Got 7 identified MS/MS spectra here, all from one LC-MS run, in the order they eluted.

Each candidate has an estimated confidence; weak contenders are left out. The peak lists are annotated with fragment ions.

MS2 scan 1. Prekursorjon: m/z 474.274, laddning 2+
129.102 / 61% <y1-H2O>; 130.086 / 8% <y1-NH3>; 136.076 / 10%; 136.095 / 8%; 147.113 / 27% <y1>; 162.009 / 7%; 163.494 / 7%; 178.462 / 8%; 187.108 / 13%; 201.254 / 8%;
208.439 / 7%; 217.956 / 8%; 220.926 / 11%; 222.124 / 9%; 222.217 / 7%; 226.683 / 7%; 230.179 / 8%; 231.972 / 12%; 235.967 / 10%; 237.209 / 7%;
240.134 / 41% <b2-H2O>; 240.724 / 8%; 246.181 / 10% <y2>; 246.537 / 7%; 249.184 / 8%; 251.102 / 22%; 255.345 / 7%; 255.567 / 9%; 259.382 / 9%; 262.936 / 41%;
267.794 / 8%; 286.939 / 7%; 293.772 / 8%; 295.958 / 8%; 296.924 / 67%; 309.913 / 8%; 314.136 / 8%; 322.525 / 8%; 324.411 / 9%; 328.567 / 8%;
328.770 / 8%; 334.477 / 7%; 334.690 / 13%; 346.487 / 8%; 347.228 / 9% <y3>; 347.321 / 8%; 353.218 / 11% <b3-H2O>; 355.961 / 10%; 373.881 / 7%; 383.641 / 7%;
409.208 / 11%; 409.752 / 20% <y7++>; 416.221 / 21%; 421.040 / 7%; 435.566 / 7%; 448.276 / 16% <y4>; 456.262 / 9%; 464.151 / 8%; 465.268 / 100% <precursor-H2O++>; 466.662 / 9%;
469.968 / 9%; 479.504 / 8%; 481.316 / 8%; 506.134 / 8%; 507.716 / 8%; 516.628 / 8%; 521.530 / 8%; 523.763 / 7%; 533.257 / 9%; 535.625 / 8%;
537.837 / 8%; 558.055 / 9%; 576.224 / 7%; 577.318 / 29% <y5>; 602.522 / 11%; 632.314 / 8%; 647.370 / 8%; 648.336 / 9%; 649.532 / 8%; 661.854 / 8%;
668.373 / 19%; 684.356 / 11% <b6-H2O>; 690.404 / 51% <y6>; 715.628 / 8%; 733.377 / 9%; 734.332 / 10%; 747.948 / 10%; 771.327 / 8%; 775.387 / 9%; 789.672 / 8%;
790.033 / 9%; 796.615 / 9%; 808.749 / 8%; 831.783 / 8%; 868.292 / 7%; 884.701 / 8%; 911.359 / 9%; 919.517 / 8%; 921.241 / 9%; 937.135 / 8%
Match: EKLETTVK
Reliability: very high
Cleavages seen: 7 of 7

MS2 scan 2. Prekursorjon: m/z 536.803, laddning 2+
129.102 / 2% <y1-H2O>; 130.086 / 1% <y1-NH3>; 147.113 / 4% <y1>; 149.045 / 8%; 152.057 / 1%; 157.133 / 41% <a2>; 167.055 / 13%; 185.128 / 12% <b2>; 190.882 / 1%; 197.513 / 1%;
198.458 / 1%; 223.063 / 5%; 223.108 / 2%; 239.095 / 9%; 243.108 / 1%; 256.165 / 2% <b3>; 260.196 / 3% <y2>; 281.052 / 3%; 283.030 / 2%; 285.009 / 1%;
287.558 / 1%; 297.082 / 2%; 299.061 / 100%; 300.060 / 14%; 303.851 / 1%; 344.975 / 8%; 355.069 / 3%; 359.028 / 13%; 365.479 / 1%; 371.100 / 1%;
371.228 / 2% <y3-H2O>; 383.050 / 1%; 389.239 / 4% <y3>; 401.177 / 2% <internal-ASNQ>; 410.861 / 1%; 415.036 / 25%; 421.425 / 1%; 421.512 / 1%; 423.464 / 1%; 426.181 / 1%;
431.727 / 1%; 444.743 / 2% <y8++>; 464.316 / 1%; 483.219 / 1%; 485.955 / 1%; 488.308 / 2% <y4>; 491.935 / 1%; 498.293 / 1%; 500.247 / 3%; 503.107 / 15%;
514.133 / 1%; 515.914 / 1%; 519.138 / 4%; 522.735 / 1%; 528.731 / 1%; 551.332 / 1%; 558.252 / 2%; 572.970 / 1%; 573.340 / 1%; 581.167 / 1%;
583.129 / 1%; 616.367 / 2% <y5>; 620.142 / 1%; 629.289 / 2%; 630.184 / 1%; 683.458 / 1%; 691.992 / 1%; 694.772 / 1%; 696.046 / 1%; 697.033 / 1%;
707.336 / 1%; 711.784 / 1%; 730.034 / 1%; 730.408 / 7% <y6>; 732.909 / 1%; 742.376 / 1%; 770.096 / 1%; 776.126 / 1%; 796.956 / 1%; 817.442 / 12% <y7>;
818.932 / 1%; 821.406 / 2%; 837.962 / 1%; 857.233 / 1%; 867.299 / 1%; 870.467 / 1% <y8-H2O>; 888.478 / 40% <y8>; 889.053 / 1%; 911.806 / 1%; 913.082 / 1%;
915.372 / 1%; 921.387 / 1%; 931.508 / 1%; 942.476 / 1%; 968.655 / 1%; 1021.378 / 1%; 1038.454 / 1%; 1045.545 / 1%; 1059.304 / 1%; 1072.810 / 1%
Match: AIASNQVEIK
Reliability: very high
Cleavages seen: 8 of 9

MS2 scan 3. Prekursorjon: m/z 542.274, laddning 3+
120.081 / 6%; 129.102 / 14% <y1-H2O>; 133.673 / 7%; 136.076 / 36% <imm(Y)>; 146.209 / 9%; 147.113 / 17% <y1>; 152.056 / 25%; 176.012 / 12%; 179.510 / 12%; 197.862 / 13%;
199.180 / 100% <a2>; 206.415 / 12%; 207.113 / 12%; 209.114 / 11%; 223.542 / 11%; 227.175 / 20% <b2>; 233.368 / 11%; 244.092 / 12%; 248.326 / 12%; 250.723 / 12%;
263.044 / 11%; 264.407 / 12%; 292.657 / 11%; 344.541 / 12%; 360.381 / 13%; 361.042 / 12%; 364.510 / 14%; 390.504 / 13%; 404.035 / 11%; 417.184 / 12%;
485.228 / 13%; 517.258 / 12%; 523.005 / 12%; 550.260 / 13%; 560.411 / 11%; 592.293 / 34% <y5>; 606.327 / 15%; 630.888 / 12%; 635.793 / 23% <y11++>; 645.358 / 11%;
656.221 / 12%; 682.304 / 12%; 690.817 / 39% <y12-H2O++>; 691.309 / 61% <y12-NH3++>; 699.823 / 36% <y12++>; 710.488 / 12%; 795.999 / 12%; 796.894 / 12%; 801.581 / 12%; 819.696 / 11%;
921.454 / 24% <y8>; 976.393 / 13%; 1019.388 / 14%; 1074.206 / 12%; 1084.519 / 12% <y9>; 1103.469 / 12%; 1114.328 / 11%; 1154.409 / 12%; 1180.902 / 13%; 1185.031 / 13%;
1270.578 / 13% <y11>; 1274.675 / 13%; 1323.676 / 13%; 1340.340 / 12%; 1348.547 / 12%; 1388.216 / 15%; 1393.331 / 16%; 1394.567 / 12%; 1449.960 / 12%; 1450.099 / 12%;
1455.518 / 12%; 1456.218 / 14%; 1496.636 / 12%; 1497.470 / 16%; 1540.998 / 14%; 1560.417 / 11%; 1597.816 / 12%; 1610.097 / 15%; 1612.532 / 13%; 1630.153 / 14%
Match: LIQDAYDTLSDKDK
Reliability: high
Cleavages seen: 6 of 13

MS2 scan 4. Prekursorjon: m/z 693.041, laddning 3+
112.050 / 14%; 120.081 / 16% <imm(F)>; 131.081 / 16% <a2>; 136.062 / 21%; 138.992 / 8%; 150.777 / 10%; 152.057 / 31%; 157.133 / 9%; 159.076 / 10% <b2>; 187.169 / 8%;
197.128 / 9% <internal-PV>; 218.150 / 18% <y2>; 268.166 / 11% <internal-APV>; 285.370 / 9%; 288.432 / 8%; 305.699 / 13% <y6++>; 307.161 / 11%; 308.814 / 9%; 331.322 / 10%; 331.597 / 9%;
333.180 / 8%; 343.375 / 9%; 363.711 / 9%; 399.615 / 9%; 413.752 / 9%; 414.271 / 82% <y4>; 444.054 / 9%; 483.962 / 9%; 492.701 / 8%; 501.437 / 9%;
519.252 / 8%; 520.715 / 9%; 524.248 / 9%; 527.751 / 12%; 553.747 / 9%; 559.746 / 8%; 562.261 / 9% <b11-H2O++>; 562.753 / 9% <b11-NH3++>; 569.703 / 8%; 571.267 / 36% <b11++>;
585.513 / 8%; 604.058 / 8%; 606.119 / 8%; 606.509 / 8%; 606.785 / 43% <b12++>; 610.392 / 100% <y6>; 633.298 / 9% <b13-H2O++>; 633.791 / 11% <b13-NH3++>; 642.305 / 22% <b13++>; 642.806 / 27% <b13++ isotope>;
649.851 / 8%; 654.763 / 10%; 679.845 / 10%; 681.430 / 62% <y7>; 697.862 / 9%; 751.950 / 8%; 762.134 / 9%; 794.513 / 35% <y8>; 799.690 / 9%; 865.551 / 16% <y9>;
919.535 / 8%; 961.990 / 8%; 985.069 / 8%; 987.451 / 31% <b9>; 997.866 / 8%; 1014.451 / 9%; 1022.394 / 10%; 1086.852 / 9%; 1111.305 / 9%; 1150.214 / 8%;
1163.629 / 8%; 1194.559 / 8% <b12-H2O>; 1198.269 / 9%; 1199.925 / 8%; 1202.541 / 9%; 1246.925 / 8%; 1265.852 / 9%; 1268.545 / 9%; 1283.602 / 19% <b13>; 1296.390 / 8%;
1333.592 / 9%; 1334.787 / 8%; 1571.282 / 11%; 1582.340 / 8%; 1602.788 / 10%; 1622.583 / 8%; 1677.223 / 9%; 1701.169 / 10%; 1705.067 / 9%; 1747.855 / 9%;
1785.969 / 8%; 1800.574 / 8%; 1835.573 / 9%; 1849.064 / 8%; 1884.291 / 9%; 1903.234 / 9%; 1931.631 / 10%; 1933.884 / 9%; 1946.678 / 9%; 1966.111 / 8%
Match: SAFTSIHENPGAALAPVPVAK
Reliability: high
Cleavages seen: 9 of 20

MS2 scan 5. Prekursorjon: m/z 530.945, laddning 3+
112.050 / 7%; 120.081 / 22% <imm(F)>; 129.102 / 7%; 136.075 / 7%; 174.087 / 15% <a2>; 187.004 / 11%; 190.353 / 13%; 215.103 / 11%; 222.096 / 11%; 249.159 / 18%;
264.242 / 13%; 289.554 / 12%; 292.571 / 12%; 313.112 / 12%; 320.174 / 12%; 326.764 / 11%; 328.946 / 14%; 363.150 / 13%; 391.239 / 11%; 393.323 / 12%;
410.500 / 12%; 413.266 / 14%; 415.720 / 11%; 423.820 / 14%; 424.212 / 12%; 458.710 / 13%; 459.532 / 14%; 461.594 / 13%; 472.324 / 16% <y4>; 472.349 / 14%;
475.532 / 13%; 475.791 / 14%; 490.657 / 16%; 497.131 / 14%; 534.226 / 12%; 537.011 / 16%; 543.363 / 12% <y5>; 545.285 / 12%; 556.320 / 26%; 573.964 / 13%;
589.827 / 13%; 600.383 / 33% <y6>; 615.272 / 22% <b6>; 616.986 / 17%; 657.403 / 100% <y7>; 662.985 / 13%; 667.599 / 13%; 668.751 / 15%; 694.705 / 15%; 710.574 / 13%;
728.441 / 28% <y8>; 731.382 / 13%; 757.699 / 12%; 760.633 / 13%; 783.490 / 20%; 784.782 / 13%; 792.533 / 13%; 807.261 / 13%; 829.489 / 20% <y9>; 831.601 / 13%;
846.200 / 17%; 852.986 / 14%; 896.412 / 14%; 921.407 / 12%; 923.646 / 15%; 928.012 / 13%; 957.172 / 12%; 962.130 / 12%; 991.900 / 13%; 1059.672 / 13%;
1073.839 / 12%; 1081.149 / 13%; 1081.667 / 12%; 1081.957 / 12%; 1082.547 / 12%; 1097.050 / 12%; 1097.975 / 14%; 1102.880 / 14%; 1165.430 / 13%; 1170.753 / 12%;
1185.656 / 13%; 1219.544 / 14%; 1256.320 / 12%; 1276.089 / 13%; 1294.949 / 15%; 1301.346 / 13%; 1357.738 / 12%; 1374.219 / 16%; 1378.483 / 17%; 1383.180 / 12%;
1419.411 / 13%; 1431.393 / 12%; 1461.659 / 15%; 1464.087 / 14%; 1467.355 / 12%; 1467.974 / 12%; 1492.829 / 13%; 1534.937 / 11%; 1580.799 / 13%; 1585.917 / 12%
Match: NSVANEFTAGGAALLR
Reliability: high
Cleavages seen: 7 of 15

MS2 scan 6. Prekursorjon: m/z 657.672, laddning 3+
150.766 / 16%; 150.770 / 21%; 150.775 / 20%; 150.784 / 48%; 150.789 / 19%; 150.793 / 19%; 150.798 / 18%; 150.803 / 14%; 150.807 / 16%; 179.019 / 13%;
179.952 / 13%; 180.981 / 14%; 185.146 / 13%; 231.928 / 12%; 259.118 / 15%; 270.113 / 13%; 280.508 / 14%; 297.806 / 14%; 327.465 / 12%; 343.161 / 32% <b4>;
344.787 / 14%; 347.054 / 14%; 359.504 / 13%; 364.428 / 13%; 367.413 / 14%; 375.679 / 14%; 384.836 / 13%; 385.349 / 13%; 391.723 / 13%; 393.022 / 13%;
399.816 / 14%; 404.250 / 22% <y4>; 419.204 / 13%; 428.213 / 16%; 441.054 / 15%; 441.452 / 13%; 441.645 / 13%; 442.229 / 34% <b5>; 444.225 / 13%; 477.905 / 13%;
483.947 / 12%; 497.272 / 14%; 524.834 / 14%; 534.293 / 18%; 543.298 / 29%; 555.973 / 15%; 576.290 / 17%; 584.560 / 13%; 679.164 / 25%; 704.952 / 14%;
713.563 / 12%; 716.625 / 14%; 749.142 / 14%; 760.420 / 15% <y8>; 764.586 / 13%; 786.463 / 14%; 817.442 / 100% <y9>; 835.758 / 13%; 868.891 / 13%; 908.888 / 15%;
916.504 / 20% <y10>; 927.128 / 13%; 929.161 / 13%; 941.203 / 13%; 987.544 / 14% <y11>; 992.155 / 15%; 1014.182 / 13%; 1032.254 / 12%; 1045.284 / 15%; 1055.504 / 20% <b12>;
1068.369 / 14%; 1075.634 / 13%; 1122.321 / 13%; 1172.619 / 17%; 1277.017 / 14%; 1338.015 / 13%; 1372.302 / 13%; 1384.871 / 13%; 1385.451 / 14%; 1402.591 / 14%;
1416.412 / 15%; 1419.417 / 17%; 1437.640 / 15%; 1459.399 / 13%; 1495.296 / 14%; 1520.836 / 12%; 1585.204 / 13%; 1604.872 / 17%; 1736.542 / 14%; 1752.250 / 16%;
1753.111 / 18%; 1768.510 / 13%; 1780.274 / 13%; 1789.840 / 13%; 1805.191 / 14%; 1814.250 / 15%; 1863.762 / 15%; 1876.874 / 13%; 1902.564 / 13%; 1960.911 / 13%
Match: GAVDVVGDAAEAVGDAAVSVAK
Reliability: high
Cleavages seen: 7 of 21

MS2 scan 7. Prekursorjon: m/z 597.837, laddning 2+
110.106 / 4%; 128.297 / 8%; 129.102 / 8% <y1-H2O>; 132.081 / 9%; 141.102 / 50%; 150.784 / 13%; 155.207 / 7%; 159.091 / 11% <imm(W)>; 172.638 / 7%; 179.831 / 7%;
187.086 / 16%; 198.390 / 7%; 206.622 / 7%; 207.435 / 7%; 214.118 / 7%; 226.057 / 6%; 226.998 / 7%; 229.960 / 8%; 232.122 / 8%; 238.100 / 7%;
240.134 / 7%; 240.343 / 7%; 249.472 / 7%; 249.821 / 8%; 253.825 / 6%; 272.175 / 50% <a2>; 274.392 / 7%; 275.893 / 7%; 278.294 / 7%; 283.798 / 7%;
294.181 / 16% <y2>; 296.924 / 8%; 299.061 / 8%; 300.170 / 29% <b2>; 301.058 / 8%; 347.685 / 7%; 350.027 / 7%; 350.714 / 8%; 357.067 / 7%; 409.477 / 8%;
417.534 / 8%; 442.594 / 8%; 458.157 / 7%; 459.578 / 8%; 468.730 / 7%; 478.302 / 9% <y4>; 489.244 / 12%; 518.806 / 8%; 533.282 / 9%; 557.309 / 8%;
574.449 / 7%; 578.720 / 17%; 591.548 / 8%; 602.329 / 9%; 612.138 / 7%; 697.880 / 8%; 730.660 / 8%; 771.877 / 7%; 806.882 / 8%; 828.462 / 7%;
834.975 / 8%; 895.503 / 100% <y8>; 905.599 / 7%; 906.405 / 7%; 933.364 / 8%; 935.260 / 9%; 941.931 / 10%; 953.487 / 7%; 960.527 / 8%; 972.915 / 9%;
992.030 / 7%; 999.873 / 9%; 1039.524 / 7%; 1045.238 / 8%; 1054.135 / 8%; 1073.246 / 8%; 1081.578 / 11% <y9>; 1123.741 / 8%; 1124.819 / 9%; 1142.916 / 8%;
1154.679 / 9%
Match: LWGFNVAIFK
Reliability: high
Cleavages seen: 4 of 9

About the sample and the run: Species: Chlamydomonas reinhardtii. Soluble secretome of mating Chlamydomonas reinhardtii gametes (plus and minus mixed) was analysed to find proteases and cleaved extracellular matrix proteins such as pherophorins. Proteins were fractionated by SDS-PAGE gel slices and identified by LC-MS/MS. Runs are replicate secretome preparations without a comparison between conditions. The sample: material: soluble secretome of mating gametes; extract: SDS-PAGE gel slice, tryptic digest. The enzyme used for digestion was trypsin. Data acquired on Orbitrap Fusion.